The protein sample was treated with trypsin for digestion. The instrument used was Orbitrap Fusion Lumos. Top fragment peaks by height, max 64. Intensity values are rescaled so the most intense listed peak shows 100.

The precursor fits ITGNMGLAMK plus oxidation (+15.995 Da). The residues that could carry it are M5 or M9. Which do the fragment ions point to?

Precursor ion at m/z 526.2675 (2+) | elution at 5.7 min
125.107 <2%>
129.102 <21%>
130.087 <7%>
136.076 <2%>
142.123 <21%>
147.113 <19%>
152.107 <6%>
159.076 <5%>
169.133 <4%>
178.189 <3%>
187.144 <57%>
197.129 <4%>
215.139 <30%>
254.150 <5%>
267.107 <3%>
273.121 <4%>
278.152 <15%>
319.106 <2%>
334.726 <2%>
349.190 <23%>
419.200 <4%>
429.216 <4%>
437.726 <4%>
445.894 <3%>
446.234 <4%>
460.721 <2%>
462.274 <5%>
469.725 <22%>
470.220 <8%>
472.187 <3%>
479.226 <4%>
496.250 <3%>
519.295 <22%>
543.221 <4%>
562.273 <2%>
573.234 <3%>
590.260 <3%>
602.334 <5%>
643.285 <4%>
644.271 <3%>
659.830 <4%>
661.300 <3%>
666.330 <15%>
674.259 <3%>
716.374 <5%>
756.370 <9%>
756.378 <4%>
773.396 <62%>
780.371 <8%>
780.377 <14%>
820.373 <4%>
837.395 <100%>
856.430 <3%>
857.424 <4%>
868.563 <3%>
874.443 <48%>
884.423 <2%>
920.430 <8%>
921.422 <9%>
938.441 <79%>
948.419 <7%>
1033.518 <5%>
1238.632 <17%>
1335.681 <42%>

The position is M5, as in ITGNM[+15.9949]GLAMK. Take y2 at 278.152, y3 at 349.190 and y5 at 519.295: this evidence fits M5 and not M9.

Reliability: confident, 99%
Identified fragments:
129.102 y1-18
130.087 y1-17
147.113 y1
159.076 int TG
187.144 a2
197.129 b2-18
215.139 b2
254.150 b3-18
273.121 int TGN
278.152 y2
319.106 int GNM[+15.9949]
349.190 y3
419.200 y8^2
437.726 y9-64^2
460.721 y9-18^2
462.274 y4
469.725 y9^2
519.295 y5
573.234 b6-17
590.260 b6
602.334 y6-64
666.330 y6
716.374 y7-64
756.370 b8-18
773.396 y8-64
780.377 y7
820.373 y8-17
837.395 y8
874.443 y9-64
920.430 y9-18
921.422 y9-17
938.441 y9